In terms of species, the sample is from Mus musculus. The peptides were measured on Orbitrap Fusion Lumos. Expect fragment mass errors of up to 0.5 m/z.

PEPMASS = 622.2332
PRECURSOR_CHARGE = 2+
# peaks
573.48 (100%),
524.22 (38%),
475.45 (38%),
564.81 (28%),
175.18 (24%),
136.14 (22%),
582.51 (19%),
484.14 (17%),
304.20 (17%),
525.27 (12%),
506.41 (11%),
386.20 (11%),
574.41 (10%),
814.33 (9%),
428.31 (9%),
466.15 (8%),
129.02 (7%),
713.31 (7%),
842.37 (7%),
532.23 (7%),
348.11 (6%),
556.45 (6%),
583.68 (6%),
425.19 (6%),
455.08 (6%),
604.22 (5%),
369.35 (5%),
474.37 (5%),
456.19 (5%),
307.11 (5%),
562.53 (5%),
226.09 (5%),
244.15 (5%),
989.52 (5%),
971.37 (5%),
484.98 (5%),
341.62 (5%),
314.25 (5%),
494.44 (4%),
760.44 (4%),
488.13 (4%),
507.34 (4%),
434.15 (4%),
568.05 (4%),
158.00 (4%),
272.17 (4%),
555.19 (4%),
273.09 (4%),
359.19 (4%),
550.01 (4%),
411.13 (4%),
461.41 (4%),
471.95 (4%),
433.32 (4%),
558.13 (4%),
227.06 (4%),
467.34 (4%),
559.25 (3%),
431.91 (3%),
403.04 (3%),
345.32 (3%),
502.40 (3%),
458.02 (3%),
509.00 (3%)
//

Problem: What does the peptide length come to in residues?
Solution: 9 residues long.

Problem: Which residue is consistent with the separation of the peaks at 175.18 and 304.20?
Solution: Observed difference: 129.02. Matching residue: glutamate (E). Residue mass: 129.04.

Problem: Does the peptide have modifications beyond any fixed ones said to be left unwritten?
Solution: Yes, it carries phosphorylation on S4.

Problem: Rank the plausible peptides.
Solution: RNDS(ph)EEEER, probability 99%

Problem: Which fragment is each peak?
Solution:
* 175.18 = y(1)
* 304.20 = y(2)
* 433.32 = y(3)
* 386.20 = b(3)
* 760.44 = y(6)-H3PO4
* 989.52 = y(8)-H3PO4
* 713.31 = b(6)-H3PO4
* 842.37 = b(7)-H3PO4
* 971.37 = b(8)-H3PO4
* 129.02 = a(1)
* 573.48 = precursor-H3PO4 2+